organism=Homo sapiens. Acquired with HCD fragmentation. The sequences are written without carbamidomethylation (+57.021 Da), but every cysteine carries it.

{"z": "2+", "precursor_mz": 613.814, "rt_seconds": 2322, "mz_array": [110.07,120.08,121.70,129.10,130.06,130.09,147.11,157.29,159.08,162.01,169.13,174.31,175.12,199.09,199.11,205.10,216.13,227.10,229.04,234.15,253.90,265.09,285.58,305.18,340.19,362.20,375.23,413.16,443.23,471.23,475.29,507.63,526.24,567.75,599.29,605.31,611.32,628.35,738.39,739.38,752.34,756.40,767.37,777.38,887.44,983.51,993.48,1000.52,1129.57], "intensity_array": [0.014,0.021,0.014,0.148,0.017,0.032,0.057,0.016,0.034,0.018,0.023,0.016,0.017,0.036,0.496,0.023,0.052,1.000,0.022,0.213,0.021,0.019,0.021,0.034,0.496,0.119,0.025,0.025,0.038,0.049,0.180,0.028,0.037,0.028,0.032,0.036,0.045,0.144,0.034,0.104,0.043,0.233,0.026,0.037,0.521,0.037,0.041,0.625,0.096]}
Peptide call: PELMQH(+15.99)LGASK
ID confidence: 99%
Elemental formula: C52H87N15O17S
Cleavages seen: 10 of 10
Neutral mass: 1225.613 Da
Order not fixed by the main ion series: none
Peak annotations:
b2	227.10
y9	1000.52
y8	887.44
a2	199.11
b3	340.19
y7	756.40
y2	234.15
y5	475.29
y1-H2O	129.10
y6	628.35
y4	362.20
y7-NH3	739.38
y10	1129.57
y1	147.11
y2-H2O	216.13
b4	471.23
y6-NH3	611.32
b6	752.34
b9	993.48
a4	443.23
y7-H2O	738.39
int(AS)	159.08
y3	305.18
y1-NH3	130.09
b5	599.29
int(MQH(+15.99))	413.16
immonium H	110.07